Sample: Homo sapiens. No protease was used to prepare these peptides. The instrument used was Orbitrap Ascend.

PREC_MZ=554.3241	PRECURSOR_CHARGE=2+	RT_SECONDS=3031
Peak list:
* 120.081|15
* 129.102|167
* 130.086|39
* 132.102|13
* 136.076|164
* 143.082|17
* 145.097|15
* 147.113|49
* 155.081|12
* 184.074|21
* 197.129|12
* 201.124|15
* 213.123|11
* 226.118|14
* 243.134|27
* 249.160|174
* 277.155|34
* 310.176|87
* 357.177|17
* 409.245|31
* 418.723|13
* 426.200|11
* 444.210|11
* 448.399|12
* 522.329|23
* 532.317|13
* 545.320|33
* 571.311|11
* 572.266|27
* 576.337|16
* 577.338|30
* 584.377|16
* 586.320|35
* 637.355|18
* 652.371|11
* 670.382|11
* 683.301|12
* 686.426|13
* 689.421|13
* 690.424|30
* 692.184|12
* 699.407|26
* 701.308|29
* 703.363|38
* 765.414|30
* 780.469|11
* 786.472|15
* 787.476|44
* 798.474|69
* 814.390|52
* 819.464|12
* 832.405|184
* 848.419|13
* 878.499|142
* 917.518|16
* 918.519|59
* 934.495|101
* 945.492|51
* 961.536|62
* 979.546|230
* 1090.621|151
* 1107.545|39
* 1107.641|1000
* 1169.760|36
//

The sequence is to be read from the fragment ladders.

Precursor m/z 554.3241, charge 2+, neutral mass 1106.634 Da.

Series: y; read from: C-terminus; start: water plus a proton (19.018):
y1 147.113: +128.095 = K
y2 310.176: +163.063 = Y
y3 409.245: +99.069 = V
y4 522.329: +113.084 = L/I
y5 637.355: +115.026 = D
y6 765.414: +128.059 = Q
y7 878.499: +113.085 = L/I
y8 979.546: +101.047 = T
From the last y ion to the whole peptide (MH+): 128.09 = K

b series, read from the N-terminus, beginning at a proton (1.007):
b? 586.320: +585.313 = an unread stretch
b? 699.407: +113.087 = L/I
b? 798.474: +99.067 = V
b? 961.536: +163.062 = Y
Gap from the last b ion to MH+ - H2O: 128.09 = K

KTLQDIVYK is the matched peptide, and its calculated mass is 1106.634 Da. The steps do not tell L from I, so the letters chosen there are not shown by the ladders.

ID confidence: firm, 99%
Identified fragments: 129.102 [y1-H2O]; 130.086 [y1-NH3]; 136.076 [Y immonium]; 147.113 [y1]; 213.123 [b2-NH3]; 310.176 [y2]; 357.177 [internal LQD]; 409.245 [y3]; 522.329 [y4]; 545.320 [parent-H2O^2]; 586.320 [b5]; 637.355 [y5]; 699.407 [b6]; 765.414 [y6]; 780.469 [b7-H2O]; 798.474 [b7]; 878.499 [y7]; 961.536 [b8]; 979.546 [y8]; 1107.641 [parent]
Probable second peptide in the scan: YLEDKAQEL (2+, m/z 554.78): 132.102 [y1]; 277.155 [b2]; 703.363 [y6]; 832.405 [y7]; 848.419 [b7]; 945.492 [y8]